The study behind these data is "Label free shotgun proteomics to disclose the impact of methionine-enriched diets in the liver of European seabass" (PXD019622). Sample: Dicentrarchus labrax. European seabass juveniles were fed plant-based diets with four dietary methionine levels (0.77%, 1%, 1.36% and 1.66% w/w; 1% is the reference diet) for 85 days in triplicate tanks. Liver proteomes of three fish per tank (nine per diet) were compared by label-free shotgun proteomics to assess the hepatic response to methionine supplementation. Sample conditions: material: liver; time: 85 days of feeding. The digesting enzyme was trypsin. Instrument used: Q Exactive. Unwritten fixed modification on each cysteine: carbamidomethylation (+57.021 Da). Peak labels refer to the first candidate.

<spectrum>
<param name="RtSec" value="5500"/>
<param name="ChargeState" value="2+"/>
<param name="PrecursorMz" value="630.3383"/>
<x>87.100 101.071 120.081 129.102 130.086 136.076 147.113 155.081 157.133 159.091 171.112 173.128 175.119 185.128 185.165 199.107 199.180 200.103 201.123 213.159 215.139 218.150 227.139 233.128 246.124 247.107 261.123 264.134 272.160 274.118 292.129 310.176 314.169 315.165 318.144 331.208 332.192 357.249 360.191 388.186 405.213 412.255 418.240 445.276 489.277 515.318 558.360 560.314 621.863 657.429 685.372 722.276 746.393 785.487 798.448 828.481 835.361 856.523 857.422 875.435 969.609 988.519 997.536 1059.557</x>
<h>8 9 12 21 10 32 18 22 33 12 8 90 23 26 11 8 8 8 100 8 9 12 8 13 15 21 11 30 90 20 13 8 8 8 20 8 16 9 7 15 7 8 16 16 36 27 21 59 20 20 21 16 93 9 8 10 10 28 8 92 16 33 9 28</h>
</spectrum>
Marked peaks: 175.12 [y1]; 331.21 [y3]; 418.24 [y4]; 489.28 [y5]; 560.31 [y6]; 746.39 [y7]; 875.44 [y8]; 988.52 [y9]; 1059.56 [y10]; 201.12 [b2]; 272.16 [b3]; 857.42 [y8-H2O]; 173.13 [a2]; 157.13 [internal LA-CO]; 185.13 [internal LA]; 314.17 [internal AIE]; 315.17 [internal ASGV]; 159.09 [Imm-W]
Proposed peptide: SLAIEWAASGVR
Match confidence: 0.99
Other candidates: none close
Modifications: none
Formula: C56H90N16O17
Theoretical neutral mass: 1258.6670 Da
Mass error: -3.9 ppm
Intensity explained: 54%
Backbone bonds with an ion: 9 of 11
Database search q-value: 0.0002
Protein match: Peroxisomal trans-2-enoyl-CoA reductase (A0A8C4II00)
Species: Dicentrarchus labrax
Neutral mass: 1258.662 Da
Likely co-fragmented peptide: QYIAQVLLNAK, 2+, precursor 630.87. Ions: 147.11 [y1]; 218.15 [y2]; 292.13 [b2]; 332.19 [y3]; 405.21 [b3]; 445.28 [y4]; 558.36 [y5]; 657.43 [y6]; 785.49 [y7]; 856.52 [y8]; 969.61 [y9]